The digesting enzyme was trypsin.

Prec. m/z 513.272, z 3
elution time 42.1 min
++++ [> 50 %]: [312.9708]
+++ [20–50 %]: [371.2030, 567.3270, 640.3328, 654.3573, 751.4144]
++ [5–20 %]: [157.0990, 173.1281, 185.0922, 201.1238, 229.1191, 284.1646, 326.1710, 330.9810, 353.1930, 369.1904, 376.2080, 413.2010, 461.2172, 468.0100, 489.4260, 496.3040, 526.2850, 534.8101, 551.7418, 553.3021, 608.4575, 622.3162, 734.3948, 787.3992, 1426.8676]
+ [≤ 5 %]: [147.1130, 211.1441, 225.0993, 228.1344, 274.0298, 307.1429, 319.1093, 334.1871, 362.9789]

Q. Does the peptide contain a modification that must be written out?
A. Modifications to report: none.

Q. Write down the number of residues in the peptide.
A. The peptide is 14 residues long.

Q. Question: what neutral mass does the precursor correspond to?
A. The m/z less the proton mass (1.00728), all multiplied by 3, is 1536.794 Da.

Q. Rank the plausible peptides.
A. SPLDLNFPSPVHSK (prob. 99%)

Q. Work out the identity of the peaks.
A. y1 at 147.1130; a2 at 157.0990; b2 at 185.0922; internal-LD-CO at 201.1238; internal-PL at 211.1441; internal-HS at 225.0993; internal-LN at 228.1344; internal-LD at 229.1191; y5++ at 284.1646; internal-PLD at 326.1710; internal-PVH at 334.1871; y3-H2O at 353.1930; y3 at 371.2030; y7++ at 376.2080; b4 at 413.2010; b5 at 526.2850; internal-PLDLN at 553.3021; y5 at 567.3270; b6-H2O at 622.3162; b6 at 640.3328; y6 at 654.3573; y7-NH3 at 734.3948; y7 at 751.4144; b7 at 787.3992

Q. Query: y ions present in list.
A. y1, y3, y5, y6 and y7.

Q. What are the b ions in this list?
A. b2, b4, b5, b6 and b7.

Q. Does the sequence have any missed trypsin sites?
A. No site was missed.

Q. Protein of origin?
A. FCS-Like Zinc finger 13 (FLZ13, Q8GRN0), residues 38 to 51 (not unique: other genes encoding it, 3).